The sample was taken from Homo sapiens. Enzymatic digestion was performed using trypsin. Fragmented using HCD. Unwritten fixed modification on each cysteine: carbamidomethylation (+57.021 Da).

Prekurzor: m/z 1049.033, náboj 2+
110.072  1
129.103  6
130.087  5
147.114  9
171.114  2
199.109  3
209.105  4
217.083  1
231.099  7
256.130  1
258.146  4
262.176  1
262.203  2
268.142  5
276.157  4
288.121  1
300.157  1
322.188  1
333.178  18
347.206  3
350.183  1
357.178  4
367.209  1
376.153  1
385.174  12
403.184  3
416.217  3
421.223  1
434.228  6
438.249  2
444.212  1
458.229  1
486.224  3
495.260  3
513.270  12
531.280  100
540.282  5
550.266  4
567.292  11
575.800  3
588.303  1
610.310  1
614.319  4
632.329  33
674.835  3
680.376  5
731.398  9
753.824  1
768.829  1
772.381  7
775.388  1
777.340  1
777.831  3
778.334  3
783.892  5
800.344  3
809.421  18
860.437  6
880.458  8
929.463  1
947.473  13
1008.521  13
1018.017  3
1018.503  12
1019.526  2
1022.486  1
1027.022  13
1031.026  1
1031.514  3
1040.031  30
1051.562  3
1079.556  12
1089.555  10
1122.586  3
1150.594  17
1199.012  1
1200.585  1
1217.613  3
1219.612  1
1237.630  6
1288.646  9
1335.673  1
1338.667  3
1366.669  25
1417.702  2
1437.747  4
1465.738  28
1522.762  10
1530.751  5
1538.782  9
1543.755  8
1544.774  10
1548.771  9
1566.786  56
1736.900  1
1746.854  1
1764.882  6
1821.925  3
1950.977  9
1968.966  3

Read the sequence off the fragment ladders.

The 2+ precursor at m/z 1049.033 corresponds to a neutral mass of 2096.051 Da.

The y-ion series, read from the C-terminus, with a start of 19.018 (water plus a proton):
y1 147.114: +128.096 = K
y2 276.157: +129.043 = E
y3 333.178: +57.021 = G
y4 434.228: +101.050 = T
y5 531.280: +97.052 = P
y6 632.329: +101.049 = T
y7 731.398: +99.069 = V
y8 860.437: +129.039 = E
y9 947.473: +87.036 = S
y10 1018.503: +71.030 = A
y11 1089.555: +71.052 = A
y12 1217.613: +128.058 = Q
y13 1288.646: +71.033 = A
y14 1417.702: +129.056 = E
Final y -> MH+: 679.36 = an unassigned stretch

b ions read from the N-terminal end; the starting point is a proton (1.007):
b? 268.142: +267.135 = an unassigned stretch
b? 367.209: +99.067 = V
b? 438.249: +71.040 = A
b? 567.292: +129.043 = E
b? 680.376: +113.084 = L/I
b? 809.421: +129.045 = E
b? 880.458: +71.037 = A
b? 1008.521: +128.063 = Q
b? 1079.556: +71.035 = A
b? 1150.594: +71.038 = A
b? 1237.630: +87.036 = S
b? 1366.669: +129.039 = E
b? 1465.738: +99.069 = V
b? 1566.786: +101.048 = T
b? 1764.882: +198.096 = a gap that may be P + T (this step gives no order)
(MH+ - H2O) less the final b ion: 314.17 = a gap that may be K + W (this step gives no order)

Reading, N- to C-terminus: [gap 267.135]VAELEAQAASEVTPTGEK (unresolved stretches are given as masses). Each L may be isoleucine.

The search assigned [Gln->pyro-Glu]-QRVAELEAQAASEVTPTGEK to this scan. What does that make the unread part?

267.135 Da is [Gln->pyro-Glu]-QR, whose residues add up to 267.133.
Its calculated mass is 2096.039 Da, and the precursor gives 2096.051.

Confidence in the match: 0.99
Fragment annotation: 129.103 y1-H2O, 130.087 y1-NH3, 147.114 y1, 171.114 int VA, 199.109 int TP, 217.083 int SE, 256.130 int PTG, 258.146 y2-H2O, 268.142 b2, 276.157 y2, 288.121 int ASE, 300.157 int VAE, 333.178 y3, 350.183 b3-NH3, 357.178 int TPTG, 367.209 b3, 385.174 int PTGE, 416.217 y4-H2O, 421.223 b4-NH3, 434.228 y4, 438.249 b4, 513.270 y5-H2O, 531.280 y5, 540.282 b10(2+), 550.266 b5-NH3, 567.292 b5, 575.800 b11(2+), 610.310 b12-H2O(2+), 614.319 y6-H2O, 632.329 y6, 674.835 b13-H2O(2+), 680.376 b6, 731.398 y7, 775.388 b15-NH3(2+), 783.892 b15(2+), 809.421 b7, 860.437 y8, 880.458 b8, 929.463 y9-H2O, 947.473 y9, 1008.521 b9, 1018.503 y10, 1040.031 prec-H2O(2+), 1051.562 a10, 1079.556 b10, 1089.555 y11, 1150.594 b11, 1200.585 y12-NH3, 1217.613 y12, 1219.612 b12-H2O, 1237.630 b12, 1288.646 y13, 1338.667 a13, 1366.669 b13, 1417.702 y14, 1437.747 a14, 1465.738 b14, 1538.782 a15, 1548.771 b15-H2O, 1566.786 b15, 1736.900 a17, 1764.882 b17, 1821.925 b18